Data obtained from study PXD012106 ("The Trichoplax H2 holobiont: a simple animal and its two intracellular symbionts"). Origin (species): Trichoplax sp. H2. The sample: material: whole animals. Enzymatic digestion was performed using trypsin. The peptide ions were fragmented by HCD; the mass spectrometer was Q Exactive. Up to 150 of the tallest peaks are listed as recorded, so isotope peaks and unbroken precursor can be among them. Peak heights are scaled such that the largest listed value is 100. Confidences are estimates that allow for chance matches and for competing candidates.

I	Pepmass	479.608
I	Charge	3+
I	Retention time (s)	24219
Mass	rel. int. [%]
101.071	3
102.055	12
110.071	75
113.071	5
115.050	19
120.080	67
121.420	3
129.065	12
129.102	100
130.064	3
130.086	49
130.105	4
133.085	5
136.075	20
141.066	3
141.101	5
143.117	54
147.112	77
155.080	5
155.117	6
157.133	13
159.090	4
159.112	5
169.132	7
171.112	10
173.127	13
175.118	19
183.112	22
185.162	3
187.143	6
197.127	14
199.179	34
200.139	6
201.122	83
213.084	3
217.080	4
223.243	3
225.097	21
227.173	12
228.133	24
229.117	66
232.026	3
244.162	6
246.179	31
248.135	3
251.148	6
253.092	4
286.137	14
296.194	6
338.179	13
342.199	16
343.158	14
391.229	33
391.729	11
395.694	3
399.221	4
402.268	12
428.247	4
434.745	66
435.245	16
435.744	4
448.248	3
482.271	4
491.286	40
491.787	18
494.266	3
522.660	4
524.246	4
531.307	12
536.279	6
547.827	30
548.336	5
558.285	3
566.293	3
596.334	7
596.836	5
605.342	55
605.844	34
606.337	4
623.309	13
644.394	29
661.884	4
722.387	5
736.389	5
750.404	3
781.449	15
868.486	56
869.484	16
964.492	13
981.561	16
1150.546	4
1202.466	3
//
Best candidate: GGLDLISHLEGVVK
Est. probability: 0.99
PTMs: none; Chemical formula: C64H109N17O20; Calculated monoisotopic mass: 1435.8035 Da; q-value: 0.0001; Source protein: histidine--tRNA ligase (TRIADDRAFT_58286, B3S1G9); Precursor neutral mass: 1435.802 Da; Stretches of unproven order: none
Fragment ions: 129.102 [y1-H2O], 201.122 [int(IS)], 147.112 [y1], 110.071 [imm H], 434.745 [y8++], 229.117 [int(LD)], 868.486 [y8], 605.342 [y11++], 143.117 [int(GL-CO)], 130.086 [y1-NH3], 491.286 [y9++], 605.844 [y11++ isotope], 199.179 [int(LI-CO)], 391.229 [y7++], 246.179 [y2], 547.827 [y10++], 644.394 [y6], 228.133 [b3], 183.112 [int(IS-H2O)], 225.097 [int(SH)], 115.050 [b2], 491.787 [y9++ isotope], 342.199 [int(LDL)], 435.245 [y8++ isotope], 869.484 [y8 isotope], 981.561 [y9], 781.449 [y7], 286.137 [int(GLD)], 343.158 [b4], 338.179 [int(ISH)], 173.127 [y3++], 531.307 [y5], 102.055 [imm E], 402.268 [y4], 227.173 [int(LI)], 391.729 [y7++ isotope], 171.112 [int(GL)], 596.334 [y11-H2O++], 200.139 [a3], 251.148 [int(HL)], 596.836 [y11-H2O++ isotope], 435.744 [y8++ 2nd isotope], 661.884 [y12++], 130.105 [y1-H2O isotope], 399.221 [int(GLDL)]